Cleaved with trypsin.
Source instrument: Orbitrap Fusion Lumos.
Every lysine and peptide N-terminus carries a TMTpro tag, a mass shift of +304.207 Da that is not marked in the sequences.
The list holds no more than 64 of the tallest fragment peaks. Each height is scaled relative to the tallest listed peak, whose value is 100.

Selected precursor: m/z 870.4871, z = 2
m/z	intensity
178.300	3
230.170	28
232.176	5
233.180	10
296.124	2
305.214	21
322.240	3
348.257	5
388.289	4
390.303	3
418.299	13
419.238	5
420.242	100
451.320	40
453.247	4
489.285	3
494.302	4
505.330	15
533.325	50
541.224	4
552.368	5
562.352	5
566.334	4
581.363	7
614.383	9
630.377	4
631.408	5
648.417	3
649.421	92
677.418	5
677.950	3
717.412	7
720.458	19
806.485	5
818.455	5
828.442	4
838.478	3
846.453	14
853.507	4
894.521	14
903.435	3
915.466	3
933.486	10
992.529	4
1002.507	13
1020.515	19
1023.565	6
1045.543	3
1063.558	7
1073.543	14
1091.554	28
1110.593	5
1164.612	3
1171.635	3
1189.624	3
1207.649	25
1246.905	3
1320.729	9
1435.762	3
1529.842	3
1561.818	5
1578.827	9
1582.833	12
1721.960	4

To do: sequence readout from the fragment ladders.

The precursor has m/z 870.4871 and charge 2+, which gives a neutral mass of 1738.960 Da.

y-ion ladder, read starting at the C-terminus, from H2O plus a proton (19.018):
y1 451.320: +432.302 = K(+304.21)
y2 552.368: +101.048 = T
y3 649.421: +97.053 = P
y4 720.458: +71.037 = A
y6 894.521: +174.063 = possibly A + C, or S + S (order not shown)
y7 1023.565: +129.044 = E
y8 1110.593: +87.028 = S
y9 1207.649: +97.056 = P
y10 1320.729: +113.080 = L/I
How far from the last y ion to MH+? 419.24 = D with the terminal +304.21

The b ions, taken from the N-terminus, build up from a proton (1.007):
b1 420.242: +419.235 = D with the terminal +304.21
b2 533.325: +113.083 = L/I
b3 630.377: +97.052 = P
b4 717.412: +87.035 = S
b5 846.453: +129.041 = E
b6 933.486: +87.033 = S
b7 1020.515: +87.029 = S
b8 1091.554: +71.039 = A
End of the b ladder to MH+ - H2O: 630.40 = a gap (residues unknown)

The matched peptide is DLPSESSAPTK, calculated mass 1738.960 Da. Caveat: nothing in these steps tells L from I.

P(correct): 99%
Annotated peaks: 420.242 (b1) | 649.421 (y3) | 533.325 (b2) | 451.320 (y1) | 1091.554 (b8) | 1207.649 (y9) | 305.214 (whole tag) | 1020.515 (b7) | 720.458 (y4) | 505.330 (a2) | 1073.543 (b8-H2O) | 846.453 (b5) | 894.521 (y6) | 1002.507 (b7-H2O) | 933.486 (b6) | 1320.729 (y10) | 1063.558 (a8) | 717.412 (b4) | 1023.565 (y7) | 818.455 (a5) | 1110.593 (y8) | 552.368 (y2) | 631.408 (y3-H2O) | 992.529 (a7) | 630.377 (b3) | 828.442 (b5-H2O) | 915.466 (b6-H2O)